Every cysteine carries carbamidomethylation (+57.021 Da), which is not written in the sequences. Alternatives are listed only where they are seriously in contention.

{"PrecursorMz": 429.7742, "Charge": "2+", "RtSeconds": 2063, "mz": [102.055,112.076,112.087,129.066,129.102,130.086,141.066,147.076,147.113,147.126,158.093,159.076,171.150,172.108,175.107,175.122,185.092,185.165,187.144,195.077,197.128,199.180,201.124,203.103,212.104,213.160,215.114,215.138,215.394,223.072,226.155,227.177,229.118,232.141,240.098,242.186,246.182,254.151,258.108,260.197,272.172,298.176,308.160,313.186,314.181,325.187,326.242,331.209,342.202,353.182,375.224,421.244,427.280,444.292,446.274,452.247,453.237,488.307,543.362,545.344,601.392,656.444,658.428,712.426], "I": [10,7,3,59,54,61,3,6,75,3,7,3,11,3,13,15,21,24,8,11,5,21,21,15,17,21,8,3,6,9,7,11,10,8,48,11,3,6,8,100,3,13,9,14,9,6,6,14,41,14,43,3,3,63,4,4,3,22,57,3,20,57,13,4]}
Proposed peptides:
1) TTLVLVGR (0.99)
Mods: none | Formula: C38H71N11O11 | Theoretical neutral mass: 857.5335 Da | Mass error: +0.5 ppm | Cleavages seen: 5 of 7 | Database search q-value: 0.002 | Species: Mus musculus | Termini: one end was not made by the enzyme | Order not fixed by the main ion series: G7-R8
Annotation:
mz,ion
232.141,y2+
331.209,y3+
444.292,y4+
543.362,y5+
656.444,y6+
203.103,b2+
158.093,y1-NH3+
215.114,y2-NH3+
314.181,y3-NH3+
185.092,b2-H2O+
298.176,b3-H2O+
175.107,a2+
326.242,int. LVL
112.087,immonium R-NH3

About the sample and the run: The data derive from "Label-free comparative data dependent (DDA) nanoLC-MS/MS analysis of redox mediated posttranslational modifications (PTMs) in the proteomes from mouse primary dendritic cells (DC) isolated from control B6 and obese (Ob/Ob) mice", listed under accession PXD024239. The sample derives from Mus musculus. The protease here was trypsin. Run on Q Exactive HF.